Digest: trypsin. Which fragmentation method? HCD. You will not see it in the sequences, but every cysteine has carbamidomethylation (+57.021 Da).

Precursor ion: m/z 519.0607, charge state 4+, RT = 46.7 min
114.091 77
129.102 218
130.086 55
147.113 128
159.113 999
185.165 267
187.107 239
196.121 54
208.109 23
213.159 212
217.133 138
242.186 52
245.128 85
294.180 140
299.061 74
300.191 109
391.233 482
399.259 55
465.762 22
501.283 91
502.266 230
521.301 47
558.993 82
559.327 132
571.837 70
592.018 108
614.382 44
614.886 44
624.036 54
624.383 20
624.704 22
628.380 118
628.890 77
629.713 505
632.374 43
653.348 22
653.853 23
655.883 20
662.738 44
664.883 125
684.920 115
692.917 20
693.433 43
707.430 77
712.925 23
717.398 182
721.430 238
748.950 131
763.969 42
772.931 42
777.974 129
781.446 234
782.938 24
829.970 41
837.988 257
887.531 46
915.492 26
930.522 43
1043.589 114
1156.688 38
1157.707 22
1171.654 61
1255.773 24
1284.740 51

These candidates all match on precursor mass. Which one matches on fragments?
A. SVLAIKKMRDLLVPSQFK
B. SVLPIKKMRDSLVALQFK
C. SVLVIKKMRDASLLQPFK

SVLVIKKMRDASLLQPFK, candidate C.

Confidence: 0.99
Annotation: a2 = 159.113 | y16^3 = 629.713 | y3 = 391.233 | internal VL-CO = 185.165 | y14^2 = 837.988 | b2 = 187.107 | b13^2 = 721.430 | y13^2 = 781.446 | y4-NH3 = 502.266 | y1-H2O = 129.102 | internal VL = 213.159 | y12^2 = 717.398 | y2 = 294.180 | internal PF-CO = 217.133 | y14^3 iso1 = 559.327 | b14^2 = 777.974 | y1 = 147.113 | b12^2 = 664.883 | b3 = 300.191 | y15^3 = 592.018 | y4-H2O = 501.283 | internal PF = 245.128 | y14^3 = 558.993 | y1-NH3 = 130.086 | b4 = 399.259 | y3^2 = 196.121 | internal IK = 242.186 | y13^3 = 521.301 | y15^2 = 887.531 | y17^3 = 662.738 | y5 = 632.374 | y13-NH3^2 = 772.931 | b13-NH3^2 = 712.925 | y11^2 iso1 = 653.853 | y11^2 = 653.348 | b12-H2O^2 = 655.883